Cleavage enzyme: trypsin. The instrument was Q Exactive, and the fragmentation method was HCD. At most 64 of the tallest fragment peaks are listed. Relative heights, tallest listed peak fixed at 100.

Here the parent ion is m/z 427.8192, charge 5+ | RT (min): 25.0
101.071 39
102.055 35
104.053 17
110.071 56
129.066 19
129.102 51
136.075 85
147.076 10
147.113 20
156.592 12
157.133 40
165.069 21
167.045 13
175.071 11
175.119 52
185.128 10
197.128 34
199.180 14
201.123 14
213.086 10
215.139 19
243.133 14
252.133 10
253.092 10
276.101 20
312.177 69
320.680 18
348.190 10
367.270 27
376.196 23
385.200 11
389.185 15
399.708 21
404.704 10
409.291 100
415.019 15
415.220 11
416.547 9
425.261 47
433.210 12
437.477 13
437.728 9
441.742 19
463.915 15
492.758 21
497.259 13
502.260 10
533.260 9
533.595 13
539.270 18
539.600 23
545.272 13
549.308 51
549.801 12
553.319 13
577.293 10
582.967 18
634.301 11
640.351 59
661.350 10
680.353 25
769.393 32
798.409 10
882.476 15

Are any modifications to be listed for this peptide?
Yes. Present: oxidation on M1.

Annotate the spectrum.
- 312.177: y(2)
- 640.351: y(5)
- 110.071: immonium H
- 175.119: y(1)
- 425.261: y(3)
- 101.071: immonium Q
- 102.055: immonium E
- 769.393: y(6)
- 376.196: y(6)-H2O²⁺
- 276.101: b(2)
- 441.742: y(7)²⁺
- 582.967: y(14)³⁺
- 320.680: y(5)²⁺
- 104.053: immonium M
- 882.476: y(7)
- 463.915: y(11)³⁺
- 415.019: prec-CH4SO⁵⁺
- 389.185: b(3)
- 545.272: y(13)³⁺
- 553.319: y(4)
- 497.259: y(8)-NH3²⁺
- 156.592: y(2)²⁺
- 385.200: y(6)²⁺
- 415.220: prec-CH4SO⁵⁺ iso1

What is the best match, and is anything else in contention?
M[+15.9949]QILEDHNKQLESQLHR (confidence 0.99)

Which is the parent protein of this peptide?
Dystrophin (DMD, P11532), residues 3576 to 3592; the same sequence is also encoded elsewhere (other genes: 1).

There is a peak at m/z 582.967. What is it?
m/z 582.967 represents y(14)³⁺, namely the last 14 residues (LEDHNKQLESQLHR), charge 3+.